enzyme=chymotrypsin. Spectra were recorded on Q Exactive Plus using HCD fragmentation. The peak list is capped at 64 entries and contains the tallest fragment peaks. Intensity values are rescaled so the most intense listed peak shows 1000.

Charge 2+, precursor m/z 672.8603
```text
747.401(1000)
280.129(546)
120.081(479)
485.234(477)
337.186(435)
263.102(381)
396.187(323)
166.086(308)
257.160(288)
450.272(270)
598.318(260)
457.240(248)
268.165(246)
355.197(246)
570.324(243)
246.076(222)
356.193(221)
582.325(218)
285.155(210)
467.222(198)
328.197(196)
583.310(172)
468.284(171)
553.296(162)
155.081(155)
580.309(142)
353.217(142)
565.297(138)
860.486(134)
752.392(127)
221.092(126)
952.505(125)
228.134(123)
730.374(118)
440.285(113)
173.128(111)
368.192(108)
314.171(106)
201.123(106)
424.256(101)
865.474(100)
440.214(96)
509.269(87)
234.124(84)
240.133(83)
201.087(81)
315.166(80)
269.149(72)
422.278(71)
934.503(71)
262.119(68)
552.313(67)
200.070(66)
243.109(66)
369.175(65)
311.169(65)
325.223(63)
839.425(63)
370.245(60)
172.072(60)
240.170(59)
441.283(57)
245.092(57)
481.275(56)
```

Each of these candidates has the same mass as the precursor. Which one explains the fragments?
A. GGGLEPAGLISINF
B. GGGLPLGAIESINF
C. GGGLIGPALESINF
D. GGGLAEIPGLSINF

It is D, GGGLAEIPGLSINF. b and y ions that find a matching peak: 7 for A, 7 for B, 7 for C and 12 for D.

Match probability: 99%
Assigned peaks:
Imm-F	120.081
internal PG	155.081
y_1	166.086
b_3	172.072
internal LS-28	173.128
internal AE	201.087
internal LS	201.123
internal IN	228.134
a_4	257.160
y_2-18	262.119
y_2-17	263.102
internal IPG	268.165
y_2	280.129
b_4	285.155
internal LAE	314.171
internal SIN	315.166
a_5	328.197
internal PGLS	355.197
b_5	356.193
a_6	457.240
b_6-18	467.222
internal PGLSI	468.284
b_6	485.234
a_7	570.324
b_7-18	580.309
internal PGLSIN	582.325
b_7	598.318
y_7-17	730.374
y_7	747.401
b_9	752.392
y_8	860.486
b_10	865.474
b_11-18	934.503
b_11	952.505